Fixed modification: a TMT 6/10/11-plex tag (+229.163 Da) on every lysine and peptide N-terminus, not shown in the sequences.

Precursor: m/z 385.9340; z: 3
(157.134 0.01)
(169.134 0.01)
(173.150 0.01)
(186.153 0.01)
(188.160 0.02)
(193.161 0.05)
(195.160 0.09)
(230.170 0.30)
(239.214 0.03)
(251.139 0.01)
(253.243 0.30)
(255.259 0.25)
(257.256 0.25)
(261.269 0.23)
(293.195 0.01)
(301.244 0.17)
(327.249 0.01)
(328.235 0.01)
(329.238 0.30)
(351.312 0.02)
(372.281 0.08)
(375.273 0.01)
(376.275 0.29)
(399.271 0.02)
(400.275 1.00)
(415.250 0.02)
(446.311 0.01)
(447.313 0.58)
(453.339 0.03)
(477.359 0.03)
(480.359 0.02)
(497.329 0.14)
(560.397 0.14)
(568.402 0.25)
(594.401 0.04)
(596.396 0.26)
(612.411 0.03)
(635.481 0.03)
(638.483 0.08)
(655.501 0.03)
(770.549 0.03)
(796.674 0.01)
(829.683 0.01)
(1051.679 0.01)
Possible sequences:
- VAPVIAK (confidence 99%)
Calculated monoisotopic mass: 1154.7793 Da; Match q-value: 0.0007; Protein: STI1 domain-containing protein (KIW84_042089, A0A9D4XES0); Residues: 426-432; Protein's organism: Pisum sativum; Residues whose order the peaks leave open: none
Assigned peaks:
y1 376.275
y2 447.313
y3 560.397
b1 329.238
b2 400.275
b3 497.329
b4 596.396
a1 301.244
a2 372.281
a4 568.402
intact tag 230.170

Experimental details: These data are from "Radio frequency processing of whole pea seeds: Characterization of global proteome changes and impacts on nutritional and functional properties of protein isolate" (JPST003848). Sample origin: Lathyrus oleraceus subsp. oleraceus. Conditions of this sample: material: seed protein isolate. Protease: trypsin. The peptides were measured on Q Exactive.